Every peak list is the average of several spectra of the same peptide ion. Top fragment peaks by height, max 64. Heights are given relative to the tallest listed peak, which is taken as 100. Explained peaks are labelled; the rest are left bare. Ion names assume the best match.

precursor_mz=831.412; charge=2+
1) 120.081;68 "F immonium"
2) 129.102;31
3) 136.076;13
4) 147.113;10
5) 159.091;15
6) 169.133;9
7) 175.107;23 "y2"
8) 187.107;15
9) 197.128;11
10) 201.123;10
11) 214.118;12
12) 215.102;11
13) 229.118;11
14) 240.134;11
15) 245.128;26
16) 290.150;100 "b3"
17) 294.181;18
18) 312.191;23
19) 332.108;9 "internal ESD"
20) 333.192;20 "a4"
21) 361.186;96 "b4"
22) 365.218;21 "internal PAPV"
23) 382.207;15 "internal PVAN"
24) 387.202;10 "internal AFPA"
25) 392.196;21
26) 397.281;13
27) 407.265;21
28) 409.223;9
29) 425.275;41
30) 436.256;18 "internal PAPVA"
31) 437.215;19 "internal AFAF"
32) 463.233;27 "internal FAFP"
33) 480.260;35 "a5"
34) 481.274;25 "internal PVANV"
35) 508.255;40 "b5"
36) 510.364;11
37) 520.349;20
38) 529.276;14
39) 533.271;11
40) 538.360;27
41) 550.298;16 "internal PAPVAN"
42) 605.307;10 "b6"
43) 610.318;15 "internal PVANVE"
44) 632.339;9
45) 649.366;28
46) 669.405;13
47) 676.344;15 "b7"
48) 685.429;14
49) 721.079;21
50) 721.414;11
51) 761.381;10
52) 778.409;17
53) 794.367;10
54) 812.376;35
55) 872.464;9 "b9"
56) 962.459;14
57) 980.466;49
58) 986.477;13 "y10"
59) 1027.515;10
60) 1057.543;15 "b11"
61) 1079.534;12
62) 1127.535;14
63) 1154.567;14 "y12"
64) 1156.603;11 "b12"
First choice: AAFAFPAPVANVESDVG
Probability: 0.99
Mods: none; Elemental formula: C76H112N18O24; Explained intensity: 49%; Backbone bonds with an ion: 9 of 16; Source protein: Threonine synthase (thrC, P00934); Residues: 78-94; Order taken from the database: A1-F3, P8-V9, A10-N11, E13-D15, V16-G17

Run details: Sample species: Escherichia coli. Fragmentation: HCD.